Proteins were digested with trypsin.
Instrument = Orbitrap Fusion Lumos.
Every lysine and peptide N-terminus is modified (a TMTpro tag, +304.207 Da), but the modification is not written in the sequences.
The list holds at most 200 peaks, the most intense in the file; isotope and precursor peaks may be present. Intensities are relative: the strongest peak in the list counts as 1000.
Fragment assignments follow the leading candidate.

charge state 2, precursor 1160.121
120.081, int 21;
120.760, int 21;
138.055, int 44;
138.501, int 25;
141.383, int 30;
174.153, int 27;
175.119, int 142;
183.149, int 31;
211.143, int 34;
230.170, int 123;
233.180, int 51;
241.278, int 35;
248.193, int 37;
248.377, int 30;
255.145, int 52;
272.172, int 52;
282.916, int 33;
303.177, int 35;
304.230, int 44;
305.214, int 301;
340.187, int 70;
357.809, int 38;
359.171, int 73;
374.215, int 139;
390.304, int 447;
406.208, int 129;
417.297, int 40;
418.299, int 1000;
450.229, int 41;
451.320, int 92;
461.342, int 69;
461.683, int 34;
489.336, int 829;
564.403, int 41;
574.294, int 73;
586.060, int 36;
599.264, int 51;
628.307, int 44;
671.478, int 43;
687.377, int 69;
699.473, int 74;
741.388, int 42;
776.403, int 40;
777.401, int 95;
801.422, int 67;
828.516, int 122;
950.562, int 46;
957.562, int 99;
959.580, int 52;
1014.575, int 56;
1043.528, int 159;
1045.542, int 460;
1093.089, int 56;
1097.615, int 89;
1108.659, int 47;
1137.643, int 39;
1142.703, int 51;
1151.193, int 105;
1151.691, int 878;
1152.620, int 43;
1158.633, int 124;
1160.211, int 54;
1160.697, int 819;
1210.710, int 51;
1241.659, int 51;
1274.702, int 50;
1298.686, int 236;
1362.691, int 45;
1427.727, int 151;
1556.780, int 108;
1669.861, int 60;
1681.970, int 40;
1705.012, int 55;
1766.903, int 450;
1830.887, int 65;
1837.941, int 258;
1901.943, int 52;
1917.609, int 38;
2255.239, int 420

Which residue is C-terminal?
Arginine, R.

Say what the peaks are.
175.119 = y1+ +R; 303.177 = y2+ +Q; 374.215 = y3+ +A; 574.294 = y5+ +AE; 687.377 = y6+ +L; 801.422 = y7+ +N; 1045.542 = y9+ +PF; 1362.691 = y12+ +GM(ox)L; 1901.943 = y17+; 418.299 = b1+ +I; 489.336 = b2+ +A; 699.473 = b4+ +PL; 828.516 = b5+ +E; 957.562 = b6+ +E; 1014.575 = b7+ +G; 1274.702 = b9+ +M(ox)L; 1241.659 = y11-CH4SO+; 1298.686 = y12-CH4SO+; 1427.727 = y13-CH4SO+; 1556.780 = y14-CH4SO+; 1669.861 = y15-CH4SO+; 1766.903 = y16-CH4SO+; 1837.941 = y17-CH4SO+; 1097.615 = b8-CH4SO+; 390.304 = a1+; 461.342 = a2+; 671.478 = a4+; 183.149 = int(PL-CO); 211.143 = int(PL); 340.187 = int(PLE); 359.171 = int(PFN); 120.081 = F immonium; 305.214 = tag ion

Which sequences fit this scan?
IAPLEEGM(ox)LPFNLAEAQR, near certain, 99%

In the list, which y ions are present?
y1, y2, y3, y5, y6, y7, y9, y12 and y17.

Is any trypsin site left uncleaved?
Count: 0.

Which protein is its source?
Electrogenic aspartate/glutamate antiporter SLC25A13, mitochondrial (Slc25a13, Q9QXX4), residues 293 to 310.